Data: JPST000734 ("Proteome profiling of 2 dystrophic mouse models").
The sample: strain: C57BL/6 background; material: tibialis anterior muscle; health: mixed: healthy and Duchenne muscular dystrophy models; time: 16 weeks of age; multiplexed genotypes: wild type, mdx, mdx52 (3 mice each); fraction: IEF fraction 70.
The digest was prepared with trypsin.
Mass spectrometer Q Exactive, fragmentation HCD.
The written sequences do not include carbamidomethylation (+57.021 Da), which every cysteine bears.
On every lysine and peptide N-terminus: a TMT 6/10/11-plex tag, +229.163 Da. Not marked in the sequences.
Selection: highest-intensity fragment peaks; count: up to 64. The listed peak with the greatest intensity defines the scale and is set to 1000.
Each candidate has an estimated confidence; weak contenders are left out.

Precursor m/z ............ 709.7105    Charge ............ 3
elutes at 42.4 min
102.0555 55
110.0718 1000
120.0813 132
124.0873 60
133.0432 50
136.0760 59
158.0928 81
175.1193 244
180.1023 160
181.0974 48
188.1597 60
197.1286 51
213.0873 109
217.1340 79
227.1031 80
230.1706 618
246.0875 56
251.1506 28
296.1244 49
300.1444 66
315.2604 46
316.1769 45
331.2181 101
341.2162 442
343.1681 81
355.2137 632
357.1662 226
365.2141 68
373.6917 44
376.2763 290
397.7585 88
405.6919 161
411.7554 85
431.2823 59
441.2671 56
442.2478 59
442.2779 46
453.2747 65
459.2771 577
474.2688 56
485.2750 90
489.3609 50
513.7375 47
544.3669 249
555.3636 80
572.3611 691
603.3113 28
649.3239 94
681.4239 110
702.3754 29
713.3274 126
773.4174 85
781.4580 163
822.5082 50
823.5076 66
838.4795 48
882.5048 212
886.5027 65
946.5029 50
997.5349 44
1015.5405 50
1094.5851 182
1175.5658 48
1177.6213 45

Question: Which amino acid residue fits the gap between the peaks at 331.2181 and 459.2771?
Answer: The gap equals 128.0590 and corresponds to glutamine (Q), which has a residue mass of 128.0586.

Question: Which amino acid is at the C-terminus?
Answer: Arginine, R.

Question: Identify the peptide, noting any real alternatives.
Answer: TQIHIM[Oxidation]PDTPEIM[Oxidation]LAR
Certainty: 99%
Next best: none

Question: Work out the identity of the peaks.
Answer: 175.12 -> y1 | 946.50 -> y8 | 331.22 -> b1 | 459.28 -> b2 | 572.36 -> b3 | 355.21 -> b4²⁺ | 822.51 -> b5 | 411.76 -> b5²⁺ | 485.28 -> b6²⁺ | 158.09 -> y1-NH3 | 442.28 -> y4-CH4SO | 555.36 -> y5-CH4SO | 781.46 -> y7-CH4SO | 882.50 -> y8-CH4SO | 997.53 -> y9-CH4SO | 1094.59 -> y10-CH4SO | 441.27 -> b2-H2O | 442.25 -> b2-NH3 | 431.28 -> a2 | 544.37 -> a3 | 213.09 -> int. PD | 227.10 -> int. PE | 251.15 -> int. IH | 102.06 -> imm E | 110.07 -> imm H | 230.17 -> whole tag